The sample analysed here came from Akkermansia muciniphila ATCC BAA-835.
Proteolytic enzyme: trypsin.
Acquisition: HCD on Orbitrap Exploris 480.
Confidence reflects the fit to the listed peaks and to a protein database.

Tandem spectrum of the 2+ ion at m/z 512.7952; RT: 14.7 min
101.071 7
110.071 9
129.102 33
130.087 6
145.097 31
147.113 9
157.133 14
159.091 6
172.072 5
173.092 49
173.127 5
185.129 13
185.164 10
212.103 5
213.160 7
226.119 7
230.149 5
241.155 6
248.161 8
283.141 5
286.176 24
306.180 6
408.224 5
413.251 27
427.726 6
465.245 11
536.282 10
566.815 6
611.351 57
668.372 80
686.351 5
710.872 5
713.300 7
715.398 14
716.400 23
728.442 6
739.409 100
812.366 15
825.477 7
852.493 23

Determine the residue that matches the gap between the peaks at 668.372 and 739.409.
Spacing 71.037 -> alanine (A), residue mass 71.037.

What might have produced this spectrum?
TAIAGPPNVGK
Assignment confidence: 0.99
Other contenders: none found

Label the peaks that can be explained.
y1-H2O	129.10
y1-NH3	130.09
a2	145.10
y1	147.11
internal-AI-CO	157.13
b2	173.09
internal-AI	185.13
internal-PN	212.10
internal-AGP	226.12
b3	286.18
y6++	306.18
internal-PPNV	408.22
internal-PPNVG	465.25
y6	611.35
y7	668.37
y8	739.41
y9	852.49

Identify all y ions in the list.
y1, y6, y7, y8 and y9.